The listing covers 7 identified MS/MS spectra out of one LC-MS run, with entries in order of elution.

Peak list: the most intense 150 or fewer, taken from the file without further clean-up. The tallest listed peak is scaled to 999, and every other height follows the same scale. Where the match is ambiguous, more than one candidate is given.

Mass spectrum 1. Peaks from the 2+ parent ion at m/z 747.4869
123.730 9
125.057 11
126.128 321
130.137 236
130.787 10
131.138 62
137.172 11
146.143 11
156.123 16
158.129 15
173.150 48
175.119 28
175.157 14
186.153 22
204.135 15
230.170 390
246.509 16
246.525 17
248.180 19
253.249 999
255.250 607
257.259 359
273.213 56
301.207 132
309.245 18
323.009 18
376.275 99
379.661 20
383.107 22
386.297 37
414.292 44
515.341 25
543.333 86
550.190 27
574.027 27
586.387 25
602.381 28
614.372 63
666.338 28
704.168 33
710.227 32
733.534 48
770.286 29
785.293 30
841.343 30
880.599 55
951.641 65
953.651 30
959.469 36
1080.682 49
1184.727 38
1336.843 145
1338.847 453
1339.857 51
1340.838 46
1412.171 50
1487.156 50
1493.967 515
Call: (+229.16)-ALEAFK(+229.16)K(+229.16), probability 0.90
Mods: a TMT 6/10/11-plex tag on the N-terminus, a TMT 6/10/11-plex tag on K6 and a TMT 6/10/11-plex tag on K7 | Order taken from the database: none
Fragment matches:
tag reporter 126.13
tag reporter 130.14
tag reporter 131.14
cleaved tag 230.17
a(1)+ 273.21
b(1)+ 301.21
y(1)+ 376.28
a(2)+ 386.30
b(2)+ 414.29
a(3)+ 515.34
b(3)+ 543.33
b(4)+ 614.37
y(2)+ 733.53
y(3)+ 880.60
y(4)+ 951.64
y(5)+ 1080.68
precursor+ 1493.97

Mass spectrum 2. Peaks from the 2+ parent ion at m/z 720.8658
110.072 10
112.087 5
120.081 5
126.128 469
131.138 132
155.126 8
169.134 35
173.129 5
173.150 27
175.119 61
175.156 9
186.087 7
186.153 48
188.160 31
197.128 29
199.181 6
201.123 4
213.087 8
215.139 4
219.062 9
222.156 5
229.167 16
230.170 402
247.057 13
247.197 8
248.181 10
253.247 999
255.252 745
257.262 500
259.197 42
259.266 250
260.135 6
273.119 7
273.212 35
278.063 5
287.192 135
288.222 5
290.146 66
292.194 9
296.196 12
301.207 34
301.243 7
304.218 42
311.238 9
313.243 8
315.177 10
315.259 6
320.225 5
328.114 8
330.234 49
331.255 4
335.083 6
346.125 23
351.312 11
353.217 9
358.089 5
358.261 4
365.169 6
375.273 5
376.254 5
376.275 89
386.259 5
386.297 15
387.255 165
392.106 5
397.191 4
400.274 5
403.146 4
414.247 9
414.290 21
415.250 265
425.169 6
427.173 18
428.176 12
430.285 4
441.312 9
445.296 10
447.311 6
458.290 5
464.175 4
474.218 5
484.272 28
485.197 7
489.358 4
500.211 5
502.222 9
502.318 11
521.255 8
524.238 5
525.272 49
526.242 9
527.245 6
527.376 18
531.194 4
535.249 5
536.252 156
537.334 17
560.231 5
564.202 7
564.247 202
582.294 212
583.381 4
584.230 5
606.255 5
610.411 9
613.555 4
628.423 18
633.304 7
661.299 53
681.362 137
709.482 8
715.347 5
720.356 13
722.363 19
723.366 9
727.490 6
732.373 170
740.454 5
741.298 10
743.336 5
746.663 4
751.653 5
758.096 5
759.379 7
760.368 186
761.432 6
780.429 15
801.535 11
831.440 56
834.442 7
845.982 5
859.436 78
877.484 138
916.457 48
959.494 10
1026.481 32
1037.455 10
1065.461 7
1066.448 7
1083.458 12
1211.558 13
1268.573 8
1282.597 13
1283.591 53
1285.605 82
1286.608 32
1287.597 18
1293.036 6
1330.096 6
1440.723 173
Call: [+229.1629]-GQC[+45.9877]PVVGC[+45.9877]K[+229.1629], probability 0.90
Organism: Pisum sativum
Fragment matches:
tag reporter 126.13
tag reporter 131.14
cleaved tag 230.17
a(1)+ 259.20
b(1)+ 287.19
internal PVV 296.20
internal C[+45.9877]PV 346.13
internal PVVG 353.22
y(1)+ 376.28
a(2)+ 387.26
b(2)+ 415.25
y(2)+ 525.27
a(3)+ 536.25
b(3)+ 564.25
y(3)+ 582.29
a(4)+ 633.30
b(4)+ 661.30
y(4)+ 681.36
a(5)+ 732.37
b(5)-NH3+ 743.34
b(5)+ 760.37
y(5)+ 780.43
a(6)+ 831.44
b(6)+ 859.44
y(6)+ 877.48
b(7)+ 916.46
y(7)+ 1026.48
a(8)+ 1037.46
b(8)+ 1065.46
precursor+ 1440.72

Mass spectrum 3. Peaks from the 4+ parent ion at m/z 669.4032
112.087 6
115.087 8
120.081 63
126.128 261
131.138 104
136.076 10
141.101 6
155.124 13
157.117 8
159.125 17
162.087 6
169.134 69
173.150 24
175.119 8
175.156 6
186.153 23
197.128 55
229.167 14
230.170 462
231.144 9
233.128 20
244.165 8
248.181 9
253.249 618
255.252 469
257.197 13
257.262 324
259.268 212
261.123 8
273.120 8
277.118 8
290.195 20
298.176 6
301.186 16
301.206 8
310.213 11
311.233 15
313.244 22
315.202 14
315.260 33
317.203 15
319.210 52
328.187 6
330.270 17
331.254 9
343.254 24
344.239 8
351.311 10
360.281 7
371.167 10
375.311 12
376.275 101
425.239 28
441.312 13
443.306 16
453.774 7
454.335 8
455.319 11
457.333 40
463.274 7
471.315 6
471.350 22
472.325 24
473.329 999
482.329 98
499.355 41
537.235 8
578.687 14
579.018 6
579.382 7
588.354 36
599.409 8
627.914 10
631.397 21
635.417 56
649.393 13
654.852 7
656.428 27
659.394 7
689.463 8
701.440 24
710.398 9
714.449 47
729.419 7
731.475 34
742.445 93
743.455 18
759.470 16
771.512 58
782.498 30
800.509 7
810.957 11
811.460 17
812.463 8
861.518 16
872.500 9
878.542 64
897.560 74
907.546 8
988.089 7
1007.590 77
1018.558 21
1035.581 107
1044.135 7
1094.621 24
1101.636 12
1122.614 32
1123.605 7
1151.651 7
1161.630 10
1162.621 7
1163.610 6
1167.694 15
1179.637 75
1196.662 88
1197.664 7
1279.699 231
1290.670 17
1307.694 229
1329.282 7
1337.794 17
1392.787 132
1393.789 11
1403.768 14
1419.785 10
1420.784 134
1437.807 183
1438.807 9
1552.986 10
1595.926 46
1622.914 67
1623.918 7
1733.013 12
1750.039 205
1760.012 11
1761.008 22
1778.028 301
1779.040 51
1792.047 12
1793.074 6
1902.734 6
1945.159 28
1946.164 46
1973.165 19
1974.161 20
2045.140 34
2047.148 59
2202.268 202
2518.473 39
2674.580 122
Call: (+229.16)-LRPYFESGQLK(+229.16)PVLDPK(+229.16), probability 0.99
Mods: a TMT 6/10/11-plex tag on the N-terminus, a TMT 6/10/11-plex tag on K11 and a TMT 6/10/11-plex tag on K17 | Organism: Pisum sativum | Order taken from the database: P3-Y4
Fragment matches:
Imm-R-NH3 112.09
Imm-F 120.08
tag reporter 126.13
tag reporter 131.14
Imm-Y 136.08
cleaved tag 230.17
internal SGQ 273.12
b(3)-NH3++ 290.20
internal PVL 310.21
a(1)+ 315.26
internal VLD 328.19
b(1)+ 343.25
y(1)+ 376.28
internal PVLD 425.24
b(5)++ 453.77
y(2)-H2O+ 455.32
y(2)+ 473.33
b(2)-NH3+ 482.33
b(2)+ 499.36
internal PYFE 537.24
b(3)-NH3+ 579.38
y(3)+ 588.35
internal QLK(+229.16) 599.41
y(7)++ 627.91
internal GQLK(+229.16) 656.43
y(4)+ 701.44
a(4)+ 731.48
b(4)-NH3+ 742.45
b(4)-NH3+ 13C 743.46
b(4)+ 759.47
y(5)-H2O+ 782.50
y(5)+ 800.51
y(6)+ 897.56
a(6)+ 1007.59
b(6)-NH3+ 1018.56
b(6)+ 1035.58
a(7)+ 1094.62
b(15)++ 1101.64
b(7)+ 1122.61
b(8)-H2O+ 1161.63
b(8)+ 1179.64
a(9)+ 1279.70
b(9)-NH3+ 1290.67
b(9)+ 1307.69
precursor++ 1337.79
a(10)+ 1392.79
a(10)+ 13C 1393.79
b(10)+ 1420.78
y(10)+ 1552.99
a(11)+ 1750.04
b(11)-H2O+ 1760.01
b(11)-NH3+ 1761.01
b(11)+ 1778.03
b(11)+ 13C 1779.04
b(15)+ 2202.27
precursor+ 2674.58

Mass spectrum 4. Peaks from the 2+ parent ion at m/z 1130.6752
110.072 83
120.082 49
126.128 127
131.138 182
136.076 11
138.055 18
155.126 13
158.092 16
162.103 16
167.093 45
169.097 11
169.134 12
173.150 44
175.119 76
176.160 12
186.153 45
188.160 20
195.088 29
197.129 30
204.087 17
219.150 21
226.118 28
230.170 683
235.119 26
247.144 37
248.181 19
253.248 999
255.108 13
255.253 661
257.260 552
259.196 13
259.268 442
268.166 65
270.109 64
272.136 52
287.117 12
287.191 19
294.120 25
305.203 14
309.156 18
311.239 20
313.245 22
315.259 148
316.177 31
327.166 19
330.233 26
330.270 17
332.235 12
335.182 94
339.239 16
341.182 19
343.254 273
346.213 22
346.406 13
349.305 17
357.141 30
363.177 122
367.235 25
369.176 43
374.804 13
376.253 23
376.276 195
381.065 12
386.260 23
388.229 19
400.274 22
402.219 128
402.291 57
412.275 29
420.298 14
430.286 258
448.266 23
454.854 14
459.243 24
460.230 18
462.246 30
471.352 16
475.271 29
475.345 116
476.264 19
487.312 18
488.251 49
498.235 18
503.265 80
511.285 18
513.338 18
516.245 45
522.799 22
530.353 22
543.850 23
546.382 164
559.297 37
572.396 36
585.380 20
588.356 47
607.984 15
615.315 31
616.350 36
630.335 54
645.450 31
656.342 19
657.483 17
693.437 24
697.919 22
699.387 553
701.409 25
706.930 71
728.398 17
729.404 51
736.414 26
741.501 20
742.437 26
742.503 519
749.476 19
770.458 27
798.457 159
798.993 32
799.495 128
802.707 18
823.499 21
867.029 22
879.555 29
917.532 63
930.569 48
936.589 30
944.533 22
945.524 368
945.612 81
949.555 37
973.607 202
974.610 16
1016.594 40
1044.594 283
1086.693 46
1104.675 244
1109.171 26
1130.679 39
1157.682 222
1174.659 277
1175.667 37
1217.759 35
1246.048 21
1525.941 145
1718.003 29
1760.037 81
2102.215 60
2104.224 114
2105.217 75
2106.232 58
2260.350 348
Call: (+229.16)-GDTIK(+229.16)LPAGTIAYLVNR, probability 0.90
Mods: a TMT 6/10/11-plex tag on the N-terminus and a TMT 6/10/11-plex tag on K5 | Order taken from the database: P7-G9, V15-N16
Fragment matches:
tag reporter 126.13
tag reporter 131.14
Imm-Y 136.08
y(1)-NH3+ 158.09
y(1)+ 175.12
cleaved tag 230.17
a(1)+ 259.20
y(2)-NH3+ 272.14
b(1)+ 287.19
y(3)+ 388.23
b(2)+ 402.22
b(3)+ 503.27
a(4)+ 588.36
b(4)+ 616.35
b(10)-H2O++ 697.92
b(10)++ 706.93
b(12)++ 798.99
y(14)++ 879.56
a(5)+ 945.61
y(8)+ 949.56
b(5)+ 973.61
b(5)+ 13C 974.61
b(6)+ 1086.69
precursor++ 1130.68
y(11)+ 1174.66
y(11)+ 13C 1175.67
b(11)+ 1525.94
b(13)+ 1760.04
precursor+ 2260.35

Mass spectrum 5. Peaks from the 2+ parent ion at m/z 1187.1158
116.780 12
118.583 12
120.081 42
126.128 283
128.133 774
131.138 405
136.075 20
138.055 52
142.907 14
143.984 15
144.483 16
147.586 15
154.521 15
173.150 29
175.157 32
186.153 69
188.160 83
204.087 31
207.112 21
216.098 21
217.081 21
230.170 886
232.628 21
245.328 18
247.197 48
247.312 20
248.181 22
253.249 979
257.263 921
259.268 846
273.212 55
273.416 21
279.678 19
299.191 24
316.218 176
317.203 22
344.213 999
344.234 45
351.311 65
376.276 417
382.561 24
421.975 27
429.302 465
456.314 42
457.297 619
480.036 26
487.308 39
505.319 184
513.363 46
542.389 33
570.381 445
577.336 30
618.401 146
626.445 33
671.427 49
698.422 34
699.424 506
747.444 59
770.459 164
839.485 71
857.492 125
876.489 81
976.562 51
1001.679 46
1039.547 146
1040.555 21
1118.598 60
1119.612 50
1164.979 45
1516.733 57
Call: (+229.16)-NILEASFNTDYEEIEK(+229.16), probability 0.99
Mods: a TMT 6/10/11-plex tag on the N-terminus and a TMT 6/10/11-plex tag on K16 | Order taken from the database: F7-N8, T9-D10
Fragment matches:
Imm-F 120.08
tag reporter 126.13
tag reporter 128.13
tag reporter 131.14
Imm-Y 136.08
internal NT 216.10
internal TD 217.08
cleaved tag 230.17
a(1)+ 316.22
b(1)+ 344.21
y(1)+ 376.28
a(2)+ 429.30
b(2)+ 457.30
y(2)-H2O+ 487.31
y(2)+ 505.32
a(3)+ 542.39
b(3)+ 570.38
y(3)+ 618.40
a(4)+ 671.43
b(4)+ 699.42
y(4)+ 747.44
b(5)+ 770.46
b(6)-H2O+ 839.49
b(6)+ 857.49
y(5)+ 876.49
y(6)+ 1039.55
y(6)+ 13C 1040.56
b(8)+ 1118.60
y(10)+ 1516.73

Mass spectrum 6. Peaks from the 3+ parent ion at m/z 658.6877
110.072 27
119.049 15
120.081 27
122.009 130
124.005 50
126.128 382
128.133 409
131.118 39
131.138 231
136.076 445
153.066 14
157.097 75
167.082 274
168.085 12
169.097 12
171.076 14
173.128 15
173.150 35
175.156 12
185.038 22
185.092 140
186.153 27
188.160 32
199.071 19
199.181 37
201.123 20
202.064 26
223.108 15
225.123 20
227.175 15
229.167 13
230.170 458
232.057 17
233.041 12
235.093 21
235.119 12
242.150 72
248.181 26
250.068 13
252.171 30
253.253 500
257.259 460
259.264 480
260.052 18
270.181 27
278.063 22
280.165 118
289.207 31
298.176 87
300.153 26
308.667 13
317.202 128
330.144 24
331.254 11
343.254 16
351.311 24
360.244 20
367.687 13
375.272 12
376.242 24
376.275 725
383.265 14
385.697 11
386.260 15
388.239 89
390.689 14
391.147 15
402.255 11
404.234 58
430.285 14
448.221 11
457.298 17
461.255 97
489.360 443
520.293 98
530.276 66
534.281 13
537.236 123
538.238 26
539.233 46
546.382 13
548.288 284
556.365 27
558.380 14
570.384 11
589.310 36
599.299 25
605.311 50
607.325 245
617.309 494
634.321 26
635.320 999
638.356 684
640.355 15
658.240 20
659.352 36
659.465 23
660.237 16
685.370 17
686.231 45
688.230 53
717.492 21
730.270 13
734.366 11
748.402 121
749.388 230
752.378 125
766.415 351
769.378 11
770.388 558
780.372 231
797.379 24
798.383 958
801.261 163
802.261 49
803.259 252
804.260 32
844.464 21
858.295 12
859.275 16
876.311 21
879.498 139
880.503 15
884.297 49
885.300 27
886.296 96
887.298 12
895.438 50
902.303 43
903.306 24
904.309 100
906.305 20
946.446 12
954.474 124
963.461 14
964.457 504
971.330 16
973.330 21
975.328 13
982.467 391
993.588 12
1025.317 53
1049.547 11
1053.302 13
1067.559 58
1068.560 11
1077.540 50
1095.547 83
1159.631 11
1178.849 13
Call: [+229.1629]-SSGSSYPSLLQC[+45.9877]LK[+229.1629], probability 0.90
Organism: Sus scrofa
Fragment matches:
tag reporter 126.13
tag reporter 128.13
tag reporter 131.14
Imm-Y 136.08
internal PS-CO 157.10
internal PS-H2O 167.08
internal PS-H2O 13C 168.09
internal SL-CO 173.13
internal PS 185.09
internal LL-CO 199.18
internal SL 201.12
internal LL 227.18
cleaved tag 230.17
internal LQ 242.15
internal QC[+45.9877]-CO 250.07
internal QC[+45.9877] 278.06
internal PSL-H2O 280.17
a(1)+ 289.21
internal PSL 298.18
b(1)+ 317.20
a(2)+ 376.24
y(1)+ 376.28
internal LQC[+45.9877] 391.15
b(2)+ 404.23
b(3)+ 461.26
y(2)+ 489.36
a(4)+ 520.29
b(4)-H2O+ 530.28
b(4)+ 548.29
a(5)+ 607.33
b(5)-H2O+ 617.31
b(5)+ 635.32
y(3)+ 638.36
y(11)-H2O++ 748.40
y(4)-NH3+ 749.39
y(4)+ 766.42
a(6)+ 770.39
b(6)-H2O+ 780.37
b(6)+ 798.38
y(5)+ 879.50
y(5)+ 13C 880.50
b(7)+ 895.44
a(8)+ 954.47
b(8)-H2O+ 964.46
b(8)+ 982.47
a(9)+ 1067.56
a(9)+ 13C 1068.56
b(9)-H2O+ 1077.54
b(9)+ 1095.55
y(8)-NH3+ 1159.63

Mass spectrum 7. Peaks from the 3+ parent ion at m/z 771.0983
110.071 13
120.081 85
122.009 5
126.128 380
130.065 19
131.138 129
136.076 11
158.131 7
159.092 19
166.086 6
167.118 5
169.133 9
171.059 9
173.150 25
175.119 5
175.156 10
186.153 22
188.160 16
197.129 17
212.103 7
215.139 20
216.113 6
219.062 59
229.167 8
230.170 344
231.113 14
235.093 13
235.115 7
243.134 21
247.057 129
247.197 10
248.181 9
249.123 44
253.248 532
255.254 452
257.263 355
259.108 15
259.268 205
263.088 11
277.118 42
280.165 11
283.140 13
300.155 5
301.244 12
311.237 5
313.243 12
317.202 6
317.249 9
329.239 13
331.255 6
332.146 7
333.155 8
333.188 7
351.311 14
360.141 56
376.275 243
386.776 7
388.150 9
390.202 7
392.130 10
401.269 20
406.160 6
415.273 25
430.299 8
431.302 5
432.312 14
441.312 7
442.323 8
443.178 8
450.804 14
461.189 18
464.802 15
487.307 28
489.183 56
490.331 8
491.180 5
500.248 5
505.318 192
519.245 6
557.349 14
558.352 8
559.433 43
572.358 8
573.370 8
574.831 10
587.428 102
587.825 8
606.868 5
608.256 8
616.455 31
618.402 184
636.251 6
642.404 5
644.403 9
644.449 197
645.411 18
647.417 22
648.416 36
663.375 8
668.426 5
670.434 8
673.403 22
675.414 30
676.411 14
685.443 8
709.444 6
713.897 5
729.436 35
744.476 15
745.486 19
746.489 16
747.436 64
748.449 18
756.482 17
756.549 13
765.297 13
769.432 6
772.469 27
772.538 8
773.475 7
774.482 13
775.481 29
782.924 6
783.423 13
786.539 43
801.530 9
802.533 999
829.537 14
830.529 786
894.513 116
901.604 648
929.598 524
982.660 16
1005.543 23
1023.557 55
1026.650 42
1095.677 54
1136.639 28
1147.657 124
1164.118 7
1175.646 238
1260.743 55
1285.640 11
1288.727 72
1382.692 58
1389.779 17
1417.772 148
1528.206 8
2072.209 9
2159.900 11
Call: [+229.1629]-K[+229.1629]GWVPC[+45.9877]LEFELEK[+229.1629], probability 0.90
Fragment matches:
Imm-F 120.08
tag reporter 126.13
tag reporter 131.14
Imm-W 159.09
internal VP-CO 169.13
internal VP 197.13
internal LE-CO 215.14
internal PC[+45.9877]-CO 219.06
cleaved tag 230.17
internal C[+45.9877]L-CO 235.09
internal LE 243.13
internal PC[+45.9877] 247.06
internal EF-CO 249.12
internal EF-H2O 259.11
internal C[+45.9877]L 263.09
internal EF 277.12
internal PC[+45.9877]L 360.14
y(1)+ 376.28
internal EFE-H2O 388.15
internal LEF 390.20
internal C[+45.9877]LE 392.13
internal EFE 406.16
y(2)-H2O+ 487.31
internal PC[+45.9877]LE 489.18
y(2)+ 505.32
internal LEFE 519.25
a(1)+ 559.43
b(1)+ 587.43
a(2)+ 616.46
y(3)+ 618.40
internal PC[+45.9877]LEF 636.25
b(2)+ 644.45
y(4)-H2O+ 729.44
internal PC[+45.9877]LEFE 765.30
b(9)++ 782.92
a(3)+ 802.53
b(3)+ 830.53
y(5)+ 894.51
a(4)+ 901.60
b(4)+ 929.60
y(6)-H2O+ 1005.54
y(6)+ 1023.56
b(5)+ 1026.65
y(7)+ 1136.64
a(6)+ 1147.66
b(6)+ 1175.65
a(7)+ 1260.74
y(8)+ 1285.64
b(7)+ 1288.73
y(9)+ 1382.69
a(8)+ 1389.78
b(8)+ 1417.77

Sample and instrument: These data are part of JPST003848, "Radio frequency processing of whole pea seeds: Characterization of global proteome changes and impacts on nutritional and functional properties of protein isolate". The sample analysed here came from Lathyrus oleraceus subsp. oleraceus. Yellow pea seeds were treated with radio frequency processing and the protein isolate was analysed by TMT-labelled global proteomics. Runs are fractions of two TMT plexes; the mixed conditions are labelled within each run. Sample details: material: seed protein isolate. Digest: trypsin. Recorded on Q Exactive.